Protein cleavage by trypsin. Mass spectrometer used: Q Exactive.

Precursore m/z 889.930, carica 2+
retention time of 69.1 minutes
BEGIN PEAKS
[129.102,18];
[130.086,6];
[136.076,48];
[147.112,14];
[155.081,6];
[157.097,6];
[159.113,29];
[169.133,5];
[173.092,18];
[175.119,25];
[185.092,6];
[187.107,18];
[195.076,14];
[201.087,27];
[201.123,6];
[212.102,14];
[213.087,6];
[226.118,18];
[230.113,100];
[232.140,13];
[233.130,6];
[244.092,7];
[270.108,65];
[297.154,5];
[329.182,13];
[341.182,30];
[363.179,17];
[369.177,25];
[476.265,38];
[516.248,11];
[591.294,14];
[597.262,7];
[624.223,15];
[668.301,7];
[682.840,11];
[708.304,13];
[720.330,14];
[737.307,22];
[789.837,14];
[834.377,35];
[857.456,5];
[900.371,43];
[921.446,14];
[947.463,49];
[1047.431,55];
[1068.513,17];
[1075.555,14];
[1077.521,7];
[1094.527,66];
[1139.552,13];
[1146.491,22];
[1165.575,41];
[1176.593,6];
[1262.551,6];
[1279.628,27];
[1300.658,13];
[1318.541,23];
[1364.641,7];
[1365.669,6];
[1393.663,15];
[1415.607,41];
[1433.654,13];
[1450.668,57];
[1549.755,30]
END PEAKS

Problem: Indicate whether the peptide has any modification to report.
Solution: No, none.

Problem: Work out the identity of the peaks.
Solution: 230.113 b2; 1094.527 y9; 1450.668 y13; 947.463 y8; 1165.575 y10; 476.265 y4; 834.377 y7; 1549.755 y14; 1279.628 y11; 369.177 b4-17; 175.119 y1; 129.102 internal-VG-28; 363.179 y3; 1393.663 y12; 720.330 y6; 212.102 b2-18; 591.294 y5; 329.182 b3; 232.140 y2; 1433.654 y13-17; 597.262 b6-17; 1077.521 y9-17; 668.301 b7-17; 244.092 internal-NE; 213.087 b2-17; 157.097 internal-VG

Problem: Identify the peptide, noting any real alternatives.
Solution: TQVGNNAFLNEDLMGR
Match probability: 0.99

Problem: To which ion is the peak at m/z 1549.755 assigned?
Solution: At m/z 1549.755: y14, corresponding to the last 14 residues (VGNNAFLNEDLMGR), charge 1+.